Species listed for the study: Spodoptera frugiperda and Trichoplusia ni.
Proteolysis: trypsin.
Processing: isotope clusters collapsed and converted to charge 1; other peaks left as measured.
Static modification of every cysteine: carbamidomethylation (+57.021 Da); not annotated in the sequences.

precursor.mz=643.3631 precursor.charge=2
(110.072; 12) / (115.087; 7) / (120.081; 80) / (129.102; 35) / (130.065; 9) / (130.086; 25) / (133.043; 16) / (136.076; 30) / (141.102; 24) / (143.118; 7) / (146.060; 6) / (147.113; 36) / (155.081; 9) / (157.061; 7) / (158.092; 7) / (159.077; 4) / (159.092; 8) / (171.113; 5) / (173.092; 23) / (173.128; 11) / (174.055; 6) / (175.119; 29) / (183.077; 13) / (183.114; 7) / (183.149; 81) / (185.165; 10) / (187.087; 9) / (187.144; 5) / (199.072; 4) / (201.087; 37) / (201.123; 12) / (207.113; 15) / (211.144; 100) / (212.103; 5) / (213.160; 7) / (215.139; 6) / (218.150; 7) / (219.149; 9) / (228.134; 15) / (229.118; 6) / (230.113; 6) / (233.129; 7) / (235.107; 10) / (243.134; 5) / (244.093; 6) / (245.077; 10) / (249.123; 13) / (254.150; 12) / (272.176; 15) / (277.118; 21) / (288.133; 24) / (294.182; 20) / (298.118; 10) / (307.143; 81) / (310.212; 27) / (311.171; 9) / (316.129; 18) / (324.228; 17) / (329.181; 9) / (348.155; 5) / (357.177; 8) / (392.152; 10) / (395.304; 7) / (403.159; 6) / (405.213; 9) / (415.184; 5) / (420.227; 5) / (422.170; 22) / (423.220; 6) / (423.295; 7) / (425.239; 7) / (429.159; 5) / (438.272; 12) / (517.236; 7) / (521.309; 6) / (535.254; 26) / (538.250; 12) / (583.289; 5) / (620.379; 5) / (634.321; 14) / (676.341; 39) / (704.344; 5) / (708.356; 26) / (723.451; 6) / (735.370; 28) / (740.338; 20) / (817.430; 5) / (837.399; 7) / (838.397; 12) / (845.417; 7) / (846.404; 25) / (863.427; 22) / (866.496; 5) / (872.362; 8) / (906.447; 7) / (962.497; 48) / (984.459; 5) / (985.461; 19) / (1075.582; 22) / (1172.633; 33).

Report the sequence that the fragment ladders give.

The precursor ion at m/z 643.3631 carries charge 2+, so its neutral mass is 1284.712 Da.

y-ion series, C-terminus onward, starting at 19.018 (water plus a proton):
y1 147.113: +128.095 = K
y2 307.143: +160.030 = C(+57.02)
y3 422.170: +115.027 = D
y4 535.254: +113.084 = L/I
y5 634.321: +99.067 = V
y6 735.370: +101.049 = T
y7 863.427: +128.057 = Q
y8 962.497: +99.070 = V
y9 1075.582: +113.085 = L/I
y10 1172.633: +97.051 = P
Subtract the last y ion from the whole peptide (MH+): 113.09 = L/I

b series from the N-terminal end, starting value H+ (1.007):
b2 211.144: +210.137 = possibly L/I + P (order not shown)
b3 324.228: +113.084 = L/I
b4 423.295: +99.067 = V

Match: IPLVQTVLDCK, calculated mass 1284.711 Da. Telling L from I takes more than these masses.

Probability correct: 0.99
Fragment matches:
  129.102 y1-H2O+
  130.086 y1-NH3+
  133.043 Imm-C(cam)
  147.113 y1+
  183.149 a2+
  211.144 b2+
  307.143 y2+
  310.212 int PLV
  311.171 int VQT-H2O
  324.228 b3+
  329.181 int VQT
  395.304 a4+
  422.170 y3+
  423.295 b4+
  438.272 int PLVQ
  535.254 y4+
  634.321 y5+
  735.370 y6+
  845.417 y7-H2O+
  846.404 y7-NH3+
  863.427 y7+
  962.497 y8+
  1075.582 y9+
  1172.633 y10+